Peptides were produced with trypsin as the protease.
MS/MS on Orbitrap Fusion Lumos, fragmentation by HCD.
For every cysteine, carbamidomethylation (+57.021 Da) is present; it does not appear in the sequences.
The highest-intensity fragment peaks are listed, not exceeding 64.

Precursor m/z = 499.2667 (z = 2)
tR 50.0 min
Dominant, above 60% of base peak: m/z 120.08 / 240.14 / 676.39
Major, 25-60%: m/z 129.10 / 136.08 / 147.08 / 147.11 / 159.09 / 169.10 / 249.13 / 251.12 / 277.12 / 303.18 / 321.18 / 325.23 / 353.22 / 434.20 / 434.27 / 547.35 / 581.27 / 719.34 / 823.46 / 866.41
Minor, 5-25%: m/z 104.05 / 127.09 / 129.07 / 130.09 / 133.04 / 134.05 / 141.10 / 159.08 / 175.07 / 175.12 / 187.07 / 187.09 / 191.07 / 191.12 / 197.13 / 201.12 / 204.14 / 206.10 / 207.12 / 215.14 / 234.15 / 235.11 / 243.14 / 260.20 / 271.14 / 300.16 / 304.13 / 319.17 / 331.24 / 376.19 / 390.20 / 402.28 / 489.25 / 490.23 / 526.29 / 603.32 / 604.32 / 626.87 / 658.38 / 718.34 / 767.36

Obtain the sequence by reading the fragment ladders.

At charge 2+, a precursor m/z of 499.2667 gives a neutral mass of 996.519 Da.

We read the y series from the C-terminus, starting from water plus a proton (19.018):
y1 147.11: +128.09 = K
y2 234.15: +87.04 = S
y3 321.18: +87.03 = S
y4 434.27: +113.09 = L/I
y5 547.35: +113.08 = L/I
y6 676.39: +129.04 = E
y7 823.46: +147.07 = F
Final y -> MH+: 174.07 = perhaps S + S

What the steps support is [174.07]FELLSSK; they leave the rest open. L stands for leucine or isoleucine, which have the same mass.

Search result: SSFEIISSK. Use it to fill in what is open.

174.07 = SS (calculated 174.064)
The peptide's calculated mass is 996.513 Da.

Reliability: 99%
Ion assignments: 147.11 = y1, 234.15 = y2, 321.18 = y3, 434.27 = y4, 547.35 = y5, 676.39 = y6, 823.46 = y7, 175.07 = b2, 129.10 = y1-H2O, 130.09 = y1-NH3, 658.38 = y6-H2O, 304.13 = b3-H2O, 147.08 = a2, 390.20 = int(FEI), 120.08 = immonium F